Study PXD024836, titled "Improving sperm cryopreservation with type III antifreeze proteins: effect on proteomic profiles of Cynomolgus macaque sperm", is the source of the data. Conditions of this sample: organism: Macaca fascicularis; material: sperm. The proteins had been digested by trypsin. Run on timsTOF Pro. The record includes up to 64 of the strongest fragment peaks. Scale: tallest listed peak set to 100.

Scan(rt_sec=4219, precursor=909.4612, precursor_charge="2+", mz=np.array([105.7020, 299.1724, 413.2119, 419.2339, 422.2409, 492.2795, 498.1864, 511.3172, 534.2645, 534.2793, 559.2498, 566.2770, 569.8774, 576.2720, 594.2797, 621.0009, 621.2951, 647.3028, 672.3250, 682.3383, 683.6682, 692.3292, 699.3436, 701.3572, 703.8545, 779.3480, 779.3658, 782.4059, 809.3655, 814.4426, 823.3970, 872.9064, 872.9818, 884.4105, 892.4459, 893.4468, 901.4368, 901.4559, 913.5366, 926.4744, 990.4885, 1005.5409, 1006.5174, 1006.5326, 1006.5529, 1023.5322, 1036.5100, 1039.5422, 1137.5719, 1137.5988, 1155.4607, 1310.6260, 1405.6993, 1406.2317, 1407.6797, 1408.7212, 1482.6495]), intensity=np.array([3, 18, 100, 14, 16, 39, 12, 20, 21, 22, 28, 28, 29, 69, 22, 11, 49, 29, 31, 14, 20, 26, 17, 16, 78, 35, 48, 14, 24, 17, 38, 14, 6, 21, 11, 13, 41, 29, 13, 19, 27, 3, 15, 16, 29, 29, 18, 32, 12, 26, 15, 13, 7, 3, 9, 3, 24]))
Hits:
  NIANPTAMLLSASN(deam)MLR | 95%
Formula: C76H132N22O25S2; Backbone bonds with an ion: 10 of 16; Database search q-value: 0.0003
What each peak is: 419.2339: y_3, 534.2645: y_4, 621.2951: y_5, 692.3292: y_6, 779.3658: y_7, 892.4459: y_8, 1005.5409: y_9, 1405.6993: y_13, 299.1724: b_3, 413.2119: b_4, 682.3383: b_7, 926.4744: b_9, 1039.5422: b_10, 594.2797: b_6-NH3